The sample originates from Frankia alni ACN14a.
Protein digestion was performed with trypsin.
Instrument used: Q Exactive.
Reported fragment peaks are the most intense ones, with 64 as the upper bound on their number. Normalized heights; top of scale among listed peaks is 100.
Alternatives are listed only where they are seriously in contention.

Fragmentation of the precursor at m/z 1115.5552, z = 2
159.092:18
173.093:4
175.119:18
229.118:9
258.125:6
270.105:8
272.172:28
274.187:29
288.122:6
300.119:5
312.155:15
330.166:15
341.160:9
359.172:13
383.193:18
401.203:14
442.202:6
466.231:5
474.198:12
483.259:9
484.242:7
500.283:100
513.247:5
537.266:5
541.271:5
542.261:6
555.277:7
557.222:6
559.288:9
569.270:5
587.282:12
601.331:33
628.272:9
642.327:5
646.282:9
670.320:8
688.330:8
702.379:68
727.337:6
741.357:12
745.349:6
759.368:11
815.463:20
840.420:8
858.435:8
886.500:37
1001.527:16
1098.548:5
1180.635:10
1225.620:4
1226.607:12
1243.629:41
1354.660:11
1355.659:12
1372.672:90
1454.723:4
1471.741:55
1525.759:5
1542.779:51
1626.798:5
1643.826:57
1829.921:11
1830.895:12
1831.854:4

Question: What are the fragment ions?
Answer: y1 (175.12); y2 (274.19); y4 (500.28); y5 (601.33); y6 (702.38); y7 (815.46); y8 (886.50); y9 (1001.53); y11 (1243.63); y12 (1372.67); y13 (1471.74); y14 (1542.78); y15 (1643.83); b2 (229.12); b3 (330.17); b4 (401.20); b5 (587.28); b6 (688.33); b7 (759.37); b8 (858.44); y4-17 (483.26); y10-17 (1098.55); y11-18 (1225.62); y11-17 (1226.61); y12-18 (1354.66); y13-17 (1454.72); y14-17 (1525.76); y15-17 (1626.80); b3-18 (312.16); b4-18 (383.19); b5-18 (569.27); b6-18 (670.32); b7-18 (741.36); b8-18 (840.42); a5 (559.29); int(TA) (173.09); int(AW) (258.13); int(DTA) (288.12); int(TAW-18) (341.16); int(TAW) (359.17); int(DTAW) (474.20); imm W (159.09); y12-18 iso1 (1355.66)

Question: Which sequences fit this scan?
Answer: IDTAWTAVEQNDAITTPEVR, 99%

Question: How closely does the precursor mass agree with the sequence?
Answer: The error is +2.0 ppm, given a calculated m/z of 1115.5529.